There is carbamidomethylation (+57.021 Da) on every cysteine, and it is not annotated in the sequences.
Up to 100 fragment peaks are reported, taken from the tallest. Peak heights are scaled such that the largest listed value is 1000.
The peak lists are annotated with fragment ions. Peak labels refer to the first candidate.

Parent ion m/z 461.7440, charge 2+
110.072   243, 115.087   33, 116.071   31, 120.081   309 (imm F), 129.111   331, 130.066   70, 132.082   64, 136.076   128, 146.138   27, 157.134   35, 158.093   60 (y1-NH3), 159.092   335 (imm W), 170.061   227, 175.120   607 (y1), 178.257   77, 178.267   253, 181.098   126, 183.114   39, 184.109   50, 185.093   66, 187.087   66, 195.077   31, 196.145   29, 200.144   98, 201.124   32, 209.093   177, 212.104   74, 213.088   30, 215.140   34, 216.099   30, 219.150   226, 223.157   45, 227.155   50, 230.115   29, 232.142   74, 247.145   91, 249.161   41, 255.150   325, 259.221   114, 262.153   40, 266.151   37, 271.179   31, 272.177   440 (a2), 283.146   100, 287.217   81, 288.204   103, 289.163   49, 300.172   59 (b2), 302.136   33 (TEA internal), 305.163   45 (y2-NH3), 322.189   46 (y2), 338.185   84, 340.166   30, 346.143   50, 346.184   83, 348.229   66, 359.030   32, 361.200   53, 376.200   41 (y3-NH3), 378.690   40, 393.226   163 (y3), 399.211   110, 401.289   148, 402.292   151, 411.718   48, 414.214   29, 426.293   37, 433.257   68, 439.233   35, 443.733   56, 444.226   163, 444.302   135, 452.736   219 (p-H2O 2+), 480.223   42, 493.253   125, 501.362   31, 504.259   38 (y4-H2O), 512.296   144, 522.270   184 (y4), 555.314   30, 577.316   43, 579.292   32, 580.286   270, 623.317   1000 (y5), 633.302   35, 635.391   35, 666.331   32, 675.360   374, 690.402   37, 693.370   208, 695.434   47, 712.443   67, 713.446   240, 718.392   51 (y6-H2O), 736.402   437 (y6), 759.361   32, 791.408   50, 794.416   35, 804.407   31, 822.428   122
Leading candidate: WLTEAFR
Match confidence: near certain
Modified residues: none; Error: +2.8 ppm; Cleavages seen: 6 of 6; Observed mass: 921.473 Da; Residues whose order the peaks leave open: none

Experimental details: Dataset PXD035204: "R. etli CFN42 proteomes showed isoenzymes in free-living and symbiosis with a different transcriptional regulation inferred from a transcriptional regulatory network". The material is from Rhizobium etli CFN 42. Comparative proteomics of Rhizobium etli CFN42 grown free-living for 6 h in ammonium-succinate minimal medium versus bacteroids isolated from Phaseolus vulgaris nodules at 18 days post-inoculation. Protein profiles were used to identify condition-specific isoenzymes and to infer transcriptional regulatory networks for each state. The sample: strain: CFN42; material: bacteroids from root nodules; setting: symbiosis with Phaseolus vulgaris; time: 18 days post-inoculation. Cleaved with trypsin. Spectra from LTQ, fragmentation method HCD.